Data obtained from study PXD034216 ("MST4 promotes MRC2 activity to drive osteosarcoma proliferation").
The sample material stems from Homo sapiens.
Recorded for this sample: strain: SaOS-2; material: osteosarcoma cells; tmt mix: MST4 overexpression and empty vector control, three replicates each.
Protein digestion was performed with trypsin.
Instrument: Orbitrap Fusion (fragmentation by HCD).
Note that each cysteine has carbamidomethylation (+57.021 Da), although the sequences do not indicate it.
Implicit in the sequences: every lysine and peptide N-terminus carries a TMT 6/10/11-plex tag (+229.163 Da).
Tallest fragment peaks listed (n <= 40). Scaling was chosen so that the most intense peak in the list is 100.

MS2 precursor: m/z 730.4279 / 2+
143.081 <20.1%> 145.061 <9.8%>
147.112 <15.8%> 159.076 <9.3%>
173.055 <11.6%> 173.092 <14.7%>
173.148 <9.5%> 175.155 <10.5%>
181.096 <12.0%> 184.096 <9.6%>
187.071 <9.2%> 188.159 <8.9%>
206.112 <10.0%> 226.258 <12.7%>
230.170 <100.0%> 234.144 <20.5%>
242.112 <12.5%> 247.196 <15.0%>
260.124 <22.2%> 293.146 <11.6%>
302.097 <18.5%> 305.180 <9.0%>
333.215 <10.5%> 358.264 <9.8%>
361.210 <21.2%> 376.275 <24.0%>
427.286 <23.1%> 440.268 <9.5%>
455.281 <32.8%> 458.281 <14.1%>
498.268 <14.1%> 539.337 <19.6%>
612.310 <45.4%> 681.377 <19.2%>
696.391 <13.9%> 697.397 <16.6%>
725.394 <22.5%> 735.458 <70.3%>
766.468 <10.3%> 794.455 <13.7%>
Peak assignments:
y1 +K 376.28
y2 +Y 539.34
y4 +PV 735.46
b1 +M 361.21
b2 +H 498.27
b3 +N 612.31
b4 +I 725.39
y1-H2O 358.26
a1 333.22
a4 697.40
intact tag 230.17
Best hit: MHNIPVYK
Confidence: 0.99
Elemental formula: C62[13C]8H112N14[15N]2O15S; Theoretical neutral mass: 1458.8423 Da; Mass error: -0.7 ppm; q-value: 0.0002; Organism: Homo sapiens; Measured neutral mass: 1458.841 Da